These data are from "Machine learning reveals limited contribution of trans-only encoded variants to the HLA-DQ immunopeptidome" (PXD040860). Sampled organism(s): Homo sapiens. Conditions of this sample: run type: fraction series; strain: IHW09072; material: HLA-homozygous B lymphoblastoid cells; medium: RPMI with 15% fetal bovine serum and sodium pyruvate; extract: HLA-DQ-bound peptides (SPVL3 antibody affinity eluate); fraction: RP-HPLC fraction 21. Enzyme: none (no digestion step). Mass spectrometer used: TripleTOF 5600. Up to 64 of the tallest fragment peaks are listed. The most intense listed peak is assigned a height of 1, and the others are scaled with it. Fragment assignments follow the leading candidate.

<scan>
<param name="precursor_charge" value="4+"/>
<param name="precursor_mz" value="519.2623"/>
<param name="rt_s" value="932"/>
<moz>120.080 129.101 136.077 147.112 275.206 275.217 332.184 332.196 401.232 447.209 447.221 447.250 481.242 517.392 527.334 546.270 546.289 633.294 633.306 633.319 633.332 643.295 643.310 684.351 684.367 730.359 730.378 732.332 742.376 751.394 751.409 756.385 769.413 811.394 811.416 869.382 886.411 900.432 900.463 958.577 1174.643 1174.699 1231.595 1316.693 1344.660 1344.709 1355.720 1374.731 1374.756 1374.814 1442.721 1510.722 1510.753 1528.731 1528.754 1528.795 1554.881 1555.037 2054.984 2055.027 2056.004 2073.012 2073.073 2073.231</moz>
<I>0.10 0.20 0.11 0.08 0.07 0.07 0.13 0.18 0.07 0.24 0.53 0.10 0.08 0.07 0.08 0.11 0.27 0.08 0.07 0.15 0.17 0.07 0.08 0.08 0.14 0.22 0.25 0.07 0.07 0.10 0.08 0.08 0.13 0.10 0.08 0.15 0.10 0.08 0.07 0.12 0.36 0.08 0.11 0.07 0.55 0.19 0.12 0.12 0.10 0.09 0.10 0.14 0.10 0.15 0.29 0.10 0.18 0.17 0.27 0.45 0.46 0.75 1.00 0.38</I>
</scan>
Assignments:
1344.660,b11
447.221,y4
1528.754,b13
546.289,y5
730.378,y7
129.101,y1-H2O
332.196,y3
633.319,y6
869.382,b7
136.077,immonium Y
1231.595,b10
1510.753,b13-H2O
120.080,immonium F
481.242,b12+++
147.112,y1
643.310,b17+++
900.432,b16++
732.332,b6
Leading candidate: [Gln->pyro-Glu]-QSVDYRHKFSLPSVDGQK
Certainty: 99%
Other possibilities: none
Modified residues: cyclisation to pyroglutamate on the N-terminus
Chemical formula: C92H140N26O29
Monoisotopic mass: 2073.0280 Da
Intensity explained: 30%
Bond coverage: 10 of 17
Measured neutral mass: 2073.020 Da
Order not fixed by the main ion series: Q1-R6, K8-S10